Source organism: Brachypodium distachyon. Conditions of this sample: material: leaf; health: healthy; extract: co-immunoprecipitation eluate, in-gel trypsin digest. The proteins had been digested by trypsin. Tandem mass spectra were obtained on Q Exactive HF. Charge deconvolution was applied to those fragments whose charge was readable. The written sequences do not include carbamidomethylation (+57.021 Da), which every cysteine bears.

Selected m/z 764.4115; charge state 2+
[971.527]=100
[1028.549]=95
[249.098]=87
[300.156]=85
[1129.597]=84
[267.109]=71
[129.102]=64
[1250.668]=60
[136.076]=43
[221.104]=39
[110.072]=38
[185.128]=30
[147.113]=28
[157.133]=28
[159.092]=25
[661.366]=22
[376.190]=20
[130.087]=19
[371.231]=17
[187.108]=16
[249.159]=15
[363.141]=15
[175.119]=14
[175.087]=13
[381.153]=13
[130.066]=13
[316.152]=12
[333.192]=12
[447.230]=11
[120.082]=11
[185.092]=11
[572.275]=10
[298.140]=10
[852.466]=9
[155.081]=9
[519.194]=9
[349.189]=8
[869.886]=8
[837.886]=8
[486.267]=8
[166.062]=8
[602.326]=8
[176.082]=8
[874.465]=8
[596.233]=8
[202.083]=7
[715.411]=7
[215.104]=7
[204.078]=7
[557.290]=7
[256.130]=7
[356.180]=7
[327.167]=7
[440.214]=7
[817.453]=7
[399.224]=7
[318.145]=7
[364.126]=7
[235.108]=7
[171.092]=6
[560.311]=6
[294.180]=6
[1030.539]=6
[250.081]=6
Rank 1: AIDVTGPGGVTLAGGSR 99%
Formula: C64H110N20O23
Calculated mass: 1526.8053 Da
Share of listed intensity explained: 42%
Cleavages seen: 11 of 16
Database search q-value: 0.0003
Protein: Uncharacterized protein (LOC100834082, I1GL67)
Precursor neutral mass: 1526.808 Da
Residues whose order the peaks leave open: A1-I2, P7-G8, G9-V10, G14-S16
Ion assignments: 971.53 [y11] | 1028.55 [y12] | 300.16 [b3] | 1129.60 [y13] | 185.13 [b2] | 157.13 [a2] | 661.37 [y7] | 376.19 [y4] | 371.23 [a4] | 175.12 [y1] | 316.15 [internal DVT] | 447.23 [y5] | 298.14 [internal DVT-H2O] | 486.27 [y11 2+] | 202.08 [internal GGS] | 557.29 [b6] | 256.13 [internal TGP] | 817.45 [y9] | 399.22 [b4] | 560.31 [y6]